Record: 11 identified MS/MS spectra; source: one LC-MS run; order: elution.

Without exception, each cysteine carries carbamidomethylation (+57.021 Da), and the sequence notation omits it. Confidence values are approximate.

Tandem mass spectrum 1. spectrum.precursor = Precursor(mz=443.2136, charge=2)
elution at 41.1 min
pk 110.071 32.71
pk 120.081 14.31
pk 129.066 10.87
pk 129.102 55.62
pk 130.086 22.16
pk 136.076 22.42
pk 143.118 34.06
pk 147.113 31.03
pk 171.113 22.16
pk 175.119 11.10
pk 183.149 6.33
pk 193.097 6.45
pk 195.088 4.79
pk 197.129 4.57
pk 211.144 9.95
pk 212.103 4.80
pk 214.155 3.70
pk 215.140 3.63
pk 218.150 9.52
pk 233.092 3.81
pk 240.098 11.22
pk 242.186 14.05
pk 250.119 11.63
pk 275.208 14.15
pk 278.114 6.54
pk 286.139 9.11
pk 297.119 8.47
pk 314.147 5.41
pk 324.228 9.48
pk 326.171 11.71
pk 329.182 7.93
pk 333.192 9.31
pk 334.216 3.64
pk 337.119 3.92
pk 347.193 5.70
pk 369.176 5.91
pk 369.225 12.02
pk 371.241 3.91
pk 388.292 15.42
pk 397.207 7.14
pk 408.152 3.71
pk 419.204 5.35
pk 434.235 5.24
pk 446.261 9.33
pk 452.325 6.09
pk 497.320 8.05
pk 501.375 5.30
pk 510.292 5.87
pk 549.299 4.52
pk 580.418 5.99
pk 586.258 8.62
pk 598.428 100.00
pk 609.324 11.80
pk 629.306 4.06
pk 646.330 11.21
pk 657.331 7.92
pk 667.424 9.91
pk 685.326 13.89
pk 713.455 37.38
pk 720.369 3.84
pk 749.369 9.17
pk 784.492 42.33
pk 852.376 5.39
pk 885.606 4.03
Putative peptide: [Gln->pyro-Glu]-QQGQQWK (high, 90%)
Modified residues: cyclisation to pyroglutamate on the N-terminus; Error: -1.6 ppm; Intensity explained: 20%
Peak assignments: 147.11 y1 | 333.19 y2 | 646.33 y5 | 240.10 b2 | 297.12 b3 | 129.10 y1-H2O | 130.09 y1-NH3 | 629.31 y5-NH3 | 408.15 b4-NH3 | 212.10 a2
Apparently also in the isolation window: VADPILKK (2+), giving 171.11 b2 | 275.21 y2 | 286.14 b3 | 388.29 y3 | 501.38 y4 | 598.43 y5 | 713.46 y6 | 784.49 y7

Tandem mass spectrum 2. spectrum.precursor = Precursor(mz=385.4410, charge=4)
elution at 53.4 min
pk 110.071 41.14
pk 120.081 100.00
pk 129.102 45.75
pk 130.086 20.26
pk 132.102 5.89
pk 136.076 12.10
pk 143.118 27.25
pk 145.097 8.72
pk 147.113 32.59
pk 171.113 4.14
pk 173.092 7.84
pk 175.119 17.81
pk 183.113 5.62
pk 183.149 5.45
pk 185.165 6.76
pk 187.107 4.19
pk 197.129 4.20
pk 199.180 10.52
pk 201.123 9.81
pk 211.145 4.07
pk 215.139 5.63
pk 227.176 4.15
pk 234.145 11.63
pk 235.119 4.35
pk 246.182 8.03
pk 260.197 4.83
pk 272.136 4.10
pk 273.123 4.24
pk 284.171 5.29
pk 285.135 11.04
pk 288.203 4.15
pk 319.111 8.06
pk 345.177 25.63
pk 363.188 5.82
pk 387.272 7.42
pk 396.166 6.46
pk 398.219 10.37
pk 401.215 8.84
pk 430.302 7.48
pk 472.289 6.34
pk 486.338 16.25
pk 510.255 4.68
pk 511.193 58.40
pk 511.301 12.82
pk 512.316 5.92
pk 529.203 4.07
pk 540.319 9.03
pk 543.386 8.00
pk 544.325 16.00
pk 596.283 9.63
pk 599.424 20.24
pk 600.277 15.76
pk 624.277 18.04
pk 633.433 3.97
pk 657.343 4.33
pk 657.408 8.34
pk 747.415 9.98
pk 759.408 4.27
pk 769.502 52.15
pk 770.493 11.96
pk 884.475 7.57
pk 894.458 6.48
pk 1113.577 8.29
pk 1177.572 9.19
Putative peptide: FDVHLM[Oxidation]IEHPER (high, 90%)
Modified residues: oxidation on M6; Error: +0.1 ppm; Intensity explained: 22%
Peak assignments: 175.12 y1 | 401.22 y3 | 1177.57 y9 | 1113.58 y9-CH4SO | 110.07 imm H | 120.08 imm F

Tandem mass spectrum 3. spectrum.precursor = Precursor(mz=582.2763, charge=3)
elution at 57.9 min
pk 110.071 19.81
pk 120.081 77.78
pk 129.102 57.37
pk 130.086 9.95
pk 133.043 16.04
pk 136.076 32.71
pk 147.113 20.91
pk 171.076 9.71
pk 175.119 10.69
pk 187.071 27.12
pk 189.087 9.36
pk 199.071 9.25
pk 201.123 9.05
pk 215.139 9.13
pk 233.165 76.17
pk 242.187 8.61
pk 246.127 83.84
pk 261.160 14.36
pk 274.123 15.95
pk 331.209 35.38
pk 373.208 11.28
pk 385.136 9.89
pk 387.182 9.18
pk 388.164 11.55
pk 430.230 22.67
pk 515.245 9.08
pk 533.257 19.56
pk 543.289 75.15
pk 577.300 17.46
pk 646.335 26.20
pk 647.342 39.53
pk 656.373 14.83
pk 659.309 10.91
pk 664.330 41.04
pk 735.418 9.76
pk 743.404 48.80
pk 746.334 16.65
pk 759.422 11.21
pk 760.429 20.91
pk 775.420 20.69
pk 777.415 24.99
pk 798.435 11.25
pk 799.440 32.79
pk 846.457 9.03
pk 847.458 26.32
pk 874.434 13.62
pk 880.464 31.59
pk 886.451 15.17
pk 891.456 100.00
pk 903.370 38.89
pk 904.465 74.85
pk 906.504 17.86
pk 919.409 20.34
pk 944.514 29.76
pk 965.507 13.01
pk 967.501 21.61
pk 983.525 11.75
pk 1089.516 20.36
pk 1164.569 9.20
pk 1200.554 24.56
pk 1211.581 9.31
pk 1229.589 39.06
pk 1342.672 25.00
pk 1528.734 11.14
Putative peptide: ESGEIDFSHSIPDVGR (very high, 99%)
Modified residues: none; Error: +0.4 ppm; Intensity explained: 28%
Peak assignments: 175.12 y1 | 331.21 y3 | 543.29 y5 | 656.37 y6 | 743.40 y7 | 880.46 y8 | 967.50 y9 | 1229.59 y11 | 1342.67 y12 | 1528.73 y14 | 1211.58 y11-H2O | 199.07 b2-H2O | 385.14 b4-H2O | 189.09 a2 | 110.07 imm H | 120.08 imm F
Apparently also in the isolation window: LKLDVNDPSILEQEK (3+), giving 147.11 y1 | 242.19 b2 | 533.26 y4 | 759.42 y6 | 798.44 b7 | 846.46 y7

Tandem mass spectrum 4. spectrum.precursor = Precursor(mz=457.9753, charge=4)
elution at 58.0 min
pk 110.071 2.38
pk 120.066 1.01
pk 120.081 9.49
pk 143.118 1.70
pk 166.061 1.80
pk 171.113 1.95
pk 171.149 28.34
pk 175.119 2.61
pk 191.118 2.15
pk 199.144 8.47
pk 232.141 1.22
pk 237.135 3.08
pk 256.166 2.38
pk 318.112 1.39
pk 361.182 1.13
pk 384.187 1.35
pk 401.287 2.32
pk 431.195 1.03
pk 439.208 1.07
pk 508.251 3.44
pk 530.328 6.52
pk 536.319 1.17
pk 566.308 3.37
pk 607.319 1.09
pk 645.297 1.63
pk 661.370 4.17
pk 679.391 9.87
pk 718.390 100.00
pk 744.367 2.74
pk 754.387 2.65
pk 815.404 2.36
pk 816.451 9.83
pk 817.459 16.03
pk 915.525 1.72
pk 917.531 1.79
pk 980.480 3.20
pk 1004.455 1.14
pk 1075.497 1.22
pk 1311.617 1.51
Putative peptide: AFDAIHGHPEFVFEGR (high, 90%)
Modified residues: none; Error: +1.5 ppm; Intensity explained: 13%
Peak assignments: 175.12 y1 | 232.14 y2 | 361.18 y3 | 508.25 y4 | 607.32 y5 | 754.39 y6 | 980.48 y8 | 1311.62 y11 | 1075.50 b10 | 191.12 a2 | 110.07 imm H | 120.08 imm F

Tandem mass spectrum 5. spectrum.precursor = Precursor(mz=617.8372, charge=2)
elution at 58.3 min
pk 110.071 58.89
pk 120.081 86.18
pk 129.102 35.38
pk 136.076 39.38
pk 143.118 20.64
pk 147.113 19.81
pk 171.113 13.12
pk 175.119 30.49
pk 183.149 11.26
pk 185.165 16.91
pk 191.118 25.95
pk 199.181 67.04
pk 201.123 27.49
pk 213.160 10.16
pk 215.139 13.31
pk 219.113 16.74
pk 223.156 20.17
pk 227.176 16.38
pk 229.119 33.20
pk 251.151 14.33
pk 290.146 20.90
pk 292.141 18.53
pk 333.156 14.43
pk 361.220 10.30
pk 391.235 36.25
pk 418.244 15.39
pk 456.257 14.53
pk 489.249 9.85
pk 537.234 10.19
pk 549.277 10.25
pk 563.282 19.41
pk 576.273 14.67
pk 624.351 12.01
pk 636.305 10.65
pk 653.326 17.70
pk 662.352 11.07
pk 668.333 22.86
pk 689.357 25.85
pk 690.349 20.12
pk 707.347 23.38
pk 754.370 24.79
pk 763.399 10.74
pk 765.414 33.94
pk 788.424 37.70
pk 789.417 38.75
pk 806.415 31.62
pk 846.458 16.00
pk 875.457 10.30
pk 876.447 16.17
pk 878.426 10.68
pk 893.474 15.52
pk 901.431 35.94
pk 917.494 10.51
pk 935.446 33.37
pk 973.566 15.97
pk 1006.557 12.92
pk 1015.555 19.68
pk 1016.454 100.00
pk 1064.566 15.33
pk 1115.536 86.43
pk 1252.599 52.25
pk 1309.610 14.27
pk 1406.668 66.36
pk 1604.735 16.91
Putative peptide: VEIQGELFTAK (high, 90%)
Modified residues: none; Error: -0.5 ppm; Intensity explained: 18%
Peak assignments: 147.11 y1 | 765.41 y7 | 893.47 y8 | 1006.56 y9 | 229.12 b2 | 129.10 y1-H2O | 875.46 y8-H2O | 876.45 y8-NH3 | 201.12 a2 | 120.08 imm F
Apparently also in the isolation window: GTPTHAAAVIGDTVGDPFK (3+), giving 391.24 y3 | 563.28 y5 | 662.35 y6 | 707.35 b8 | 763.40 y7 | 806.42 b9 | 878.43 y8 | 935.45 y9

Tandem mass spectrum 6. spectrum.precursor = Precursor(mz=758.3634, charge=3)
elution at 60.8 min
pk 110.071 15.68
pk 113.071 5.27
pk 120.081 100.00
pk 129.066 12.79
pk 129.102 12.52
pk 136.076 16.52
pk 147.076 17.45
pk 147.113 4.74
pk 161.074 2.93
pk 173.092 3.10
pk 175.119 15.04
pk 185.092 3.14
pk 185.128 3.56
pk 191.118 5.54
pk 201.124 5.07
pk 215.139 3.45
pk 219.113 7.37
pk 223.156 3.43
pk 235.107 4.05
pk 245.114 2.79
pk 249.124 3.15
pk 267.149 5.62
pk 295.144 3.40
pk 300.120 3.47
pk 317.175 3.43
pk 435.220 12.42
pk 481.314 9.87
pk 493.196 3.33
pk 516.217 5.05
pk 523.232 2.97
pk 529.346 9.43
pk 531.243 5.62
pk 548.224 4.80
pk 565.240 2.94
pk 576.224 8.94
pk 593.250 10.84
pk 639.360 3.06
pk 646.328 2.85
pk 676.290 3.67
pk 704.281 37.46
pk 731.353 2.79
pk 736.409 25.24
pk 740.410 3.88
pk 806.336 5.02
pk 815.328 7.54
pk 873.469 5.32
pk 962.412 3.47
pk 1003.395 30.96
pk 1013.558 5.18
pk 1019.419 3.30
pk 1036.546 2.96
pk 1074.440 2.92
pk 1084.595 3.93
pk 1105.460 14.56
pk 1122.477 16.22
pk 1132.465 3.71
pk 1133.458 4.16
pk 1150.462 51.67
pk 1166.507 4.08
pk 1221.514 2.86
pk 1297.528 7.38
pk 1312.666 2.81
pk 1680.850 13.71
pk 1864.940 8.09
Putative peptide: NFM[Oxidation]PSPGTIEFYHPPGGPGVR (high, 90%)
Modified residues: oxidation on M3; Error: -2.3 ppm; Intensity explained: 35%
Peak assignments: 175.12 y1 | 639.36 y7 | 736.41 y8 | 873.47 y9 | 1036.55 y10 | 1312.67 y12 | 1680.85 y16 | 1864.94 y18 | 593.25 b5 | 110.07 imm H | 120.08 imm F | 136.08 imm Y

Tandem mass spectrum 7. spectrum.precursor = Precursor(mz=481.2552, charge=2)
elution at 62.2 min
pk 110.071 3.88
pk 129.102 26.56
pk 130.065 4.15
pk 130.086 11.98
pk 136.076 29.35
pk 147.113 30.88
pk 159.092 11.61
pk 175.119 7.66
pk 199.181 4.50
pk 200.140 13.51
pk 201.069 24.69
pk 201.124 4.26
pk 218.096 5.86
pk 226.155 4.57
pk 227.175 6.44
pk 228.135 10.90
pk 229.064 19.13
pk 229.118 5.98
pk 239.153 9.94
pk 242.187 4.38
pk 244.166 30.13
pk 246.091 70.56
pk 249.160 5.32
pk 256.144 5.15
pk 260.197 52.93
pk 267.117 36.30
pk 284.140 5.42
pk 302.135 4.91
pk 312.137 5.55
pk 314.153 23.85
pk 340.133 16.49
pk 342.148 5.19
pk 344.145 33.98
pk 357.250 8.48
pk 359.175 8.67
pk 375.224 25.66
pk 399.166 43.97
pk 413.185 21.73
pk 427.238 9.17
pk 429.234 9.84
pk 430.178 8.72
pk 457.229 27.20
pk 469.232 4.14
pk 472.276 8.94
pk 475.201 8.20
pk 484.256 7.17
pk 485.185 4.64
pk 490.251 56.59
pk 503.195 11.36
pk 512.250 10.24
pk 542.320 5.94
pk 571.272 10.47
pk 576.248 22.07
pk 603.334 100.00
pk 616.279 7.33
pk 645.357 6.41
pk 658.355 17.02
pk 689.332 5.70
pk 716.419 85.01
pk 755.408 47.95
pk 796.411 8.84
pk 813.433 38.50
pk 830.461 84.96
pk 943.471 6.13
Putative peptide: MNILDDLK (very high, 99%)
Modified residues: none; Error: +0.9 ppm; Intensity explained: 58%
Peak assignments: 147.11 y1 | 260.20 y2 | 375.22 y3 | 490.25 y4 | 603.33 y5 | 716.42 y6 | 830.46 y7 | 246.09 b2 | 359.18 b3 | 129.10 y1-H2O | 130.09 y1-NH3 | 242.19 y2-H2O | 813.43 y7-NH3 | 229.06 b2-NH3 | 342.15 b3-NH3 | 218.10 a2 | 199.18 int IL-CO | 200.14 int NI-CO | 201.12 int LD-CO | 227.18 int IL | 228.14 int NI | 229.12 int LD | 344.15 int LDD | 457.23 int ILDD

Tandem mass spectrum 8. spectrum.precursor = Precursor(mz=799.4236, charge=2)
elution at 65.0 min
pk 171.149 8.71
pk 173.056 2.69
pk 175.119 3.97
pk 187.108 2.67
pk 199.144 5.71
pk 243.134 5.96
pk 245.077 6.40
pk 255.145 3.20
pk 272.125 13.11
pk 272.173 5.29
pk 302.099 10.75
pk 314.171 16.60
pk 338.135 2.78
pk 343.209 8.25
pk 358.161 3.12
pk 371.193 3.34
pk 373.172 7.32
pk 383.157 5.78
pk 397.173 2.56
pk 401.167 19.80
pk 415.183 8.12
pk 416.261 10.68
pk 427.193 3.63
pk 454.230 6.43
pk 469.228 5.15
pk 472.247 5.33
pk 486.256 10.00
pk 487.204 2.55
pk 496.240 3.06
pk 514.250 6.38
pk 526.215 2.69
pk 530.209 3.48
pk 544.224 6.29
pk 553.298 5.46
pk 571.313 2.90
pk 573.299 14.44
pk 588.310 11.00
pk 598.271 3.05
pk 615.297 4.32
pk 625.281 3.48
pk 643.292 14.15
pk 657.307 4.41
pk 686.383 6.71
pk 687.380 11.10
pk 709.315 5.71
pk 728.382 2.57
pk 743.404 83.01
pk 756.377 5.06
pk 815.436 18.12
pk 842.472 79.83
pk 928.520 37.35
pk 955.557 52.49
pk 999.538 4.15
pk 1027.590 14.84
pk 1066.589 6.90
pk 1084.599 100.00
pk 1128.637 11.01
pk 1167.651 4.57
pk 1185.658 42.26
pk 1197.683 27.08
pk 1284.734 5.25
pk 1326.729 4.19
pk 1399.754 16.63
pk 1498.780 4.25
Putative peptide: VGDEIEIVGLTEAPR (very high, 99%)
Modified residues: none; Error: -2.0 ppm; Intensity explained: 66%
Peak assignments: 175.12 y1 | 272.17 y2 | 343.21 y3 | 472.25 y4 | 573.30 y5 | 686.38 y6 | 743.40 y7 | 842.47 y8 | 955.56 y9 | 1084.60 y10 | 1197.68 y11 | 1326.73 y12 | 1498.78 y14 | 272.13 b3 | 401.17 b4 | 514.25 b5 | 643.29 b6 | 756.38 b7 | 255.15 y2-NH3 | 1066.59 y10-H2O | 383.16 b4-H2O | 496.24 b5-H2O | 625.28 b6-H2O | 373.17 a4 | 486.26 a5 | 615.30 a6 | 728.38 a7 | 173.06 int GD | 243.13 int EI | 245.08 int DE | 302.10 int GDE | 358.16 int DEI | 415.18 int GDEI | 487.20 int DEIE

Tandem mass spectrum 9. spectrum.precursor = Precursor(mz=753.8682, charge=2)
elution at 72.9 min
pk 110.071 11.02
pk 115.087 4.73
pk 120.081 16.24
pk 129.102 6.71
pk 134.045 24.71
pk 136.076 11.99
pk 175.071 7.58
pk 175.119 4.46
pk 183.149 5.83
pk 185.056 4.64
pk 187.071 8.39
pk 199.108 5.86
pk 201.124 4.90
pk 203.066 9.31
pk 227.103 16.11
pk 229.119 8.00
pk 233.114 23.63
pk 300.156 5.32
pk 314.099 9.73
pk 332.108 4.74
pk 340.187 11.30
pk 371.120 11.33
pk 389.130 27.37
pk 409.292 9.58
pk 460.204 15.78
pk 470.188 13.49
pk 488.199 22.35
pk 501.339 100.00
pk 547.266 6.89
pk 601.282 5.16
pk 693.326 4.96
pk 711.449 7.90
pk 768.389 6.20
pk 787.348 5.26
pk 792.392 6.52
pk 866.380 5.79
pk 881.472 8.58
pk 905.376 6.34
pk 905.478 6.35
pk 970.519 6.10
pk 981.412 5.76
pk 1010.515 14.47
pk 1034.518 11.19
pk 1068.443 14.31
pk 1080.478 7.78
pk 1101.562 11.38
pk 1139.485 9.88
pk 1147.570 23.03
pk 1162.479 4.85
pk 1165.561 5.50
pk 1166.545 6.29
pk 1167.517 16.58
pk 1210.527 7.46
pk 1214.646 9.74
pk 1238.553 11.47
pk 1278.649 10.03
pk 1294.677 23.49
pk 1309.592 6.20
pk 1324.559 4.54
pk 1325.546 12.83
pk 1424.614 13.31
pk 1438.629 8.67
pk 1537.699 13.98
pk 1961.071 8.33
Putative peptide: DMLHEIYSELTR (high, 90%)
Modified residues: none; Error: +2.3 ppm; Intensity explained: 11%
Peak assignments: 175.12 y1 | 768.39 y6 | 881.47 y7 | 1010.52 y8 | 1147.57 y9 | 110.07 imm H | 136.08 imm Y

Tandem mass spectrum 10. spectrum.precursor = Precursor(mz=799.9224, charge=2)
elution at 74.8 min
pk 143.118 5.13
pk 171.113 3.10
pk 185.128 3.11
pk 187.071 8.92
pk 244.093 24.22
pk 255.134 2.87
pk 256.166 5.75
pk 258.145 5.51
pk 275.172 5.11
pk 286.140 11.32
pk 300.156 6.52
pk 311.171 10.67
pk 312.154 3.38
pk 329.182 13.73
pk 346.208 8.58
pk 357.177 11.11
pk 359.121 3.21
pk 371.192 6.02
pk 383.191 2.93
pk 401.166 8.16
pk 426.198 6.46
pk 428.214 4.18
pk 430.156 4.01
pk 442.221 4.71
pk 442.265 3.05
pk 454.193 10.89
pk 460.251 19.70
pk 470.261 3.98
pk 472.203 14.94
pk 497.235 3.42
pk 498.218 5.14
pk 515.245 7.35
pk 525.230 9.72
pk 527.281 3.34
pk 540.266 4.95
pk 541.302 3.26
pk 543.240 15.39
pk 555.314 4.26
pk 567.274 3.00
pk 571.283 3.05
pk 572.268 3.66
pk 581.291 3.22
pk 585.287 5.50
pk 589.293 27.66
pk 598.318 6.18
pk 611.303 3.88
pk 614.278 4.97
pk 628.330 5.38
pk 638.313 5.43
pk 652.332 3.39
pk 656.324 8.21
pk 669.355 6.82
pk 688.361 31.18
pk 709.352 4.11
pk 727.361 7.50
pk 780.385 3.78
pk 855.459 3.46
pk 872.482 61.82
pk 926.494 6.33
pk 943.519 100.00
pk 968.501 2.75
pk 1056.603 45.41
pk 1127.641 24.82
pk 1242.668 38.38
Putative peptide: ADGLDALAALVENAQK (very high, 99%)
Modified residues: none; Error: -0.6 ppm; Intensity explained: 84%
Peak assignments: 275.17 y2 | 346.21 y3 | 460.25 y4 | 589.29 y5 | 688.36 y6 | 872.48 y8 | 943.52 y9 | 1056.60 y10 | 1127.64 y11 | 1242.67 y12 | 187.07 b2 | 244.09 b3 | 357.18 b4 | 472.20 b5 | 543.24 b6 | 656.32 b7 | 727.36 b8 | 258.15 y2-NH3 | 329.18 y3-NH3 | 571.28 y5-H2O | 572.27 y5-NH3 | 855.46 y8-NH3 | 926.49 y9-NH3 | 555.31 y11-H2O^2+ | 454.19 b5-H2O | 525.23 b6-H2O | 638.31 b7-H2O | 709.35 b8-H2O | 780.39 b9-H2O | 515.25 a6 | 628.33 a7 | 143.12 int GL-CO | 171.11 int GL | 185.13 int AL | 256.17 int ALA | 286.14 int DGL | 300.16 int LDA | 371.19 int DALA | 401.17 int DGLD

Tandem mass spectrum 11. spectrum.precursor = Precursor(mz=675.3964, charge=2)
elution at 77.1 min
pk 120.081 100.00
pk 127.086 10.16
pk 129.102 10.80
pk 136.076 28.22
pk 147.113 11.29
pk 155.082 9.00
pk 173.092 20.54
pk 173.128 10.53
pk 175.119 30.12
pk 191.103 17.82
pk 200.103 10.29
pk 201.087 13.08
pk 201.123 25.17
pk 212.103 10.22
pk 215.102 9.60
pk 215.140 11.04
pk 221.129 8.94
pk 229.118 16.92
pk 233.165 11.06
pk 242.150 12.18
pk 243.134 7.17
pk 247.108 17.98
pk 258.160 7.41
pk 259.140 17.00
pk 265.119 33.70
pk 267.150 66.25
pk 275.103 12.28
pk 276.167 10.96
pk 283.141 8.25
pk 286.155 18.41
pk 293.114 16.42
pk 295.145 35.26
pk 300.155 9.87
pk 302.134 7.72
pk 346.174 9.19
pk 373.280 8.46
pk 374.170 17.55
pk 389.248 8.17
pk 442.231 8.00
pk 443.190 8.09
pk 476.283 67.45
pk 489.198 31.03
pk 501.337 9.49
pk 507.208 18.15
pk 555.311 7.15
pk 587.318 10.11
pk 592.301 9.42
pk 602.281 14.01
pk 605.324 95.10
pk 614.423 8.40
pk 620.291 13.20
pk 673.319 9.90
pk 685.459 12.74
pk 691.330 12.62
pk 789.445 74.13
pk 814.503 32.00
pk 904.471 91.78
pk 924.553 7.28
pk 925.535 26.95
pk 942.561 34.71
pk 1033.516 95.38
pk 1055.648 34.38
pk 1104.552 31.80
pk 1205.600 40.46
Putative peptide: FFIQEALQLLK (very high, 99%)
Modified residues: none; Error: +2.1 ppm; Intensity explained: 27%
Peak assignments: 147.11 y1 | 373.28 y3 | 501.34 y4 | 614.42 y5 | 685.46 y6 | 814.50 y7 | 942.56 y8 | 1055.65 y9 | 295.15 b2 | 129.10 y1-H2O | 924.55 y8-H2O | 925.54 y8-NH3 | 267.15 a2 | 442.23 int IQEA | 120.08 imm F

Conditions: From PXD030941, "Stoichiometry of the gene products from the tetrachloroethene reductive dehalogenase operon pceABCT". Sonication lysis, ultracentrifugation into soluble and membrane fractions, RapiGest, reduction/alkylation, Trypsin/LysC digestion, C18 stage tip; nanoLC C18 150 min gradient on Orbitrap Exploris 480, DDA top10 HCD. Enzymatic digestion was performed using trypsin. Spectra from Orbitrap Exploris 480.